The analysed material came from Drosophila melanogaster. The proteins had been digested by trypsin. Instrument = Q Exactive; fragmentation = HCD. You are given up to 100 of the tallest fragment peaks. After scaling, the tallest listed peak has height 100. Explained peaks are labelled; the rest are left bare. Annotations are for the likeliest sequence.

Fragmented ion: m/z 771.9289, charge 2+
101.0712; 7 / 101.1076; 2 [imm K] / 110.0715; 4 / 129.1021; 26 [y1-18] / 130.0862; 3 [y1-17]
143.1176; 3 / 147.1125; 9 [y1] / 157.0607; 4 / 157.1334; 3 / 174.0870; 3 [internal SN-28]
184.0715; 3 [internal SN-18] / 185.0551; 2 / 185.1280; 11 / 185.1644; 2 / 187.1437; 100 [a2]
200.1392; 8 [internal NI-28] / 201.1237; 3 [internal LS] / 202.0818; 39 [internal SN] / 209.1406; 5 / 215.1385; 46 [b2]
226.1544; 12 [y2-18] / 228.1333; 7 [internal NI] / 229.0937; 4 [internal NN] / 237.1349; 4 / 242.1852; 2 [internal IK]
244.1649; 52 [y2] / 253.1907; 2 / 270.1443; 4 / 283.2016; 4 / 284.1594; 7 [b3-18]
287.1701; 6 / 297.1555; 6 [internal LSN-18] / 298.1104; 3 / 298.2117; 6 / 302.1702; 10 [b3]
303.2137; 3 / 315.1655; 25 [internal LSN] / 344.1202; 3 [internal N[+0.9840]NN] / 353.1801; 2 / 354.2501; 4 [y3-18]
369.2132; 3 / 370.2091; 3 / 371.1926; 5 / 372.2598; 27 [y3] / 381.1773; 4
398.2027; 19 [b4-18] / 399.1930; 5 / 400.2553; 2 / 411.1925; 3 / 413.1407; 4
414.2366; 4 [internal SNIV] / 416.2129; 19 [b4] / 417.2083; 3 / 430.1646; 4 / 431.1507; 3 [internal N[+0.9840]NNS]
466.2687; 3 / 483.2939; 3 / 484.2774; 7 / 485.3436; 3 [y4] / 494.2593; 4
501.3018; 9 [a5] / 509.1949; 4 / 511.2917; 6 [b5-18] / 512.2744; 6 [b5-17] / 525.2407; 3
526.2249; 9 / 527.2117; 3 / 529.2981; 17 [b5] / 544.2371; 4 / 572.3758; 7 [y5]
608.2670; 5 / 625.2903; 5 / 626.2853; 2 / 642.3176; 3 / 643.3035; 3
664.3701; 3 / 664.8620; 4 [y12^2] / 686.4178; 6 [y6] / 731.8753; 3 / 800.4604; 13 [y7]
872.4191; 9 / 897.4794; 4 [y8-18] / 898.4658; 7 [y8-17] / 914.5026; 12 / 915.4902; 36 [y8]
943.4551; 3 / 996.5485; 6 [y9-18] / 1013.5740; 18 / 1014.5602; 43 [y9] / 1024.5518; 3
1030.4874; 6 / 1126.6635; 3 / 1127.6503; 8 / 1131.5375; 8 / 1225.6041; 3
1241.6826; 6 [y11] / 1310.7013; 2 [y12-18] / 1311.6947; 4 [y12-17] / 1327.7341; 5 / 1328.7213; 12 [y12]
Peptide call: TLSNIVN[+0.9840]NNSIKPK, probability 98%
Error: +1.2 ppm | Share of listed intensity explained: 72% | Backbone bonds with an ion: 12 of 13 | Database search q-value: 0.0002 | From protein: Epidermal growth factor receptor pathway substrate clone 15, isoform A (Eps-15, Q9W111) | Position in protein: 1036-1049 | Taxon: Drosophila melanogaster